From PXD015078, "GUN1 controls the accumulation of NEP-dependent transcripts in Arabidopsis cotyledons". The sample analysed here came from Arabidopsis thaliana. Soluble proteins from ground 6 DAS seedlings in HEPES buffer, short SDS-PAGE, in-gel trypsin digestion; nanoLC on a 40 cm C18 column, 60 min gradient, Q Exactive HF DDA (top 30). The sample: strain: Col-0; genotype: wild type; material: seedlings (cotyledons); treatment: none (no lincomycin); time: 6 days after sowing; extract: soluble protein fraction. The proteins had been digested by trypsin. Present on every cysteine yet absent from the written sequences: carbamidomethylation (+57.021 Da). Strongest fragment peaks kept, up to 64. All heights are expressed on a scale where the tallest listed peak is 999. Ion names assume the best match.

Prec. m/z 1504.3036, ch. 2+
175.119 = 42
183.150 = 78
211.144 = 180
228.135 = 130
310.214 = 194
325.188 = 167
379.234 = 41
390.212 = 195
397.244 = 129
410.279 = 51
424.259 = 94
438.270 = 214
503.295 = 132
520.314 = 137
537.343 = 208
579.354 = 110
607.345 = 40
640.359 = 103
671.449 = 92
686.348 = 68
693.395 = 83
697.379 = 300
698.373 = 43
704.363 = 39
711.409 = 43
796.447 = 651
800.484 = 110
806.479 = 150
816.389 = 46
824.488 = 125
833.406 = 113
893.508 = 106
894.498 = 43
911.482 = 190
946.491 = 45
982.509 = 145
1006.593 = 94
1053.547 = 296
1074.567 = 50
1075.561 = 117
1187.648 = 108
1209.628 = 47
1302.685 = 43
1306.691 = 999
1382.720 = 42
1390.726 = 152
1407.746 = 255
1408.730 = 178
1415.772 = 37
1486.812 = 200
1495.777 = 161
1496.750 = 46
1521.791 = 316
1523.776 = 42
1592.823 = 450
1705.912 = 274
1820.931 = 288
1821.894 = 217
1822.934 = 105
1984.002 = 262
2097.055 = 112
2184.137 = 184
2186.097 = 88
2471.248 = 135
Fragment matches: y1 = 175.119 | y3 = 390.212 | y4 = 503.295 | y5 = 640.359 | y6 = 697.379 | y7 = 796.447 | y8 = 911.482 | y9 = 982.509 | y10 = 1053.547 | y12 = 1209.628 | y13 = 1306.691 | y14 = 1407.746 | y14++ = 704.363 | y15 = 1521.791 | y16 = 1592.823 | y17 = 1705.912 | y18 = 1820.931 | y19 = 1984.002 | y20 = 2097.055 | y21 = 2184.137 | y24 = 2471.248 | y27++ = 1390.726 | b2 = 228.135 | b3 = 325.188 | b4 = 438.270 | b5 = 537.343 | b7 = 711.409 | b8 = 824.488 | b11 = 1187.648 | b12 = 1302.685 | b13 = 1415.772 | b14 = 1486.812 | b5-NH3 = 520.314 | b6-NH3 = 607.345 | b7-H2O = 693.395 | b8-H2O = 806.479 | b9-H2O = 893.508 | b9-NH3 = 894.498 | b10-H2O = 1006.593 | b28-NH3++ = 1408.730 | a4 = 410.279 | parent-NH3++ = 1495.777 | int PL-CO = 183.150 | int PL = 211.144 | int PLV = 310.214 | int PLVS = 397.244 | int NPLV = 424.259
Match: LNPLVSSLSLYDIANTPGVAADVGHINTR
Estimated confidence: high
Molecular formula: C132H215N37O43 | Monoisotopic mass: 3006.5774 Da | Backbone bonds with an ion: 24 of 28 | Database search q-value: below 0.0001